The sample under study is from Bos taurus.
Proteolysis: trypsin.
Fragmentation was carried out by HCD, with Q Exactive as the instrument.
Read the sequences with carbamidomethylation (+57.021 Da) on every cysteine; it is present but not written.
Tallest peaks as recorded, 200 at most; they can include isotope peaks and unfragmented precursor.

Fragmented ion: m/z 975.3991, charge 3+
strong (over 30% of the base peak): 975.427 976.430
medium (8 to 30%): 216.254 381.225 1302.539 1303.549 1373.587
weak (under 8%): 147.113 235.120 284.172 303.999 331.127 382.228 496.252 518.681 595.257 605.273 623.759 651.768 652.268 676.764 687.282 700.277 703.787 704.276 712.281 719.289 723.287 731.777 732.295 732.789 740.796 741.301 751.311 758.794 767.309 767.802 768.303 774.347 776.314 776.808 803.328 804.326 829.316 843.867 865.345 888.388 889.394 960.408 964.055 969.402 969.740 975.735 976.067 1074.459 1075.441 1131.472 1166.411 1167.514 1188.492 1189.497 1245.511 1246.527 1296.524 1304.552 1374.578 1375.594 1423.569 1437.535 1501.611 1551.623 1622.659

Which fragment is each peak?
y1 at 147.113 | int. PH at 235.120 | y2 at 284.172 | b3 at 331.127 | y3 at 381.225 | y3 13C at 382.228 | y4 at 496.252 | y13²⁺ at 651.768 | y13²⁺ 13C at 652.268 | b17²⁺ at 676.764 | y14²⁺ at 687.282 | b18²⁺ at 712.281 | b19-H2O²⁺ at 731.777 | b19-NH3²⁺ at 732.295 | b19²⁺ at 740.796 | b19²⁺ 13C at 741.301 | y16²⁺ at 751.311 | b20-H2O²⁺ at 767.309 | b20-NH3²⁺ at 767.802 | b20-NH3²⁺ 13C at 768.303 | y6 at 774.347 | b20²⁺ at 776.314 | b21-NH3²⁺ at 803.328 | y19²⁺ at 843.867 | y7 at 888.388 | y7 13C at 889.394 | parent-H2O³⁺ at 969.402 | parent-H2O³⁺ 13C at 969.740 | y9 at 1074.459 | y10 at 1131.472 | y11 at 1188.492 | y11 13C at 1189.497 | y12 at 1245.511 | y13 at 1302.539 | y13 13C at 1303.549 | y13 13C2 at 1304.552 | y14 at 1373.587 | b18 at 1423.569 | y16 at 1501.611 | b20 at 1551.623 | b21 at 1622.659

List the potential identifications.
TDNAGDQHGGGGGGGGGAGAAGGGGGENYDDPHK, probability 0.99

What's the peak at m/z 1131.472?
The m/z 1131.472 peak is y10, meaning the last 10 residues (GGENYDDPHK), charge 1+.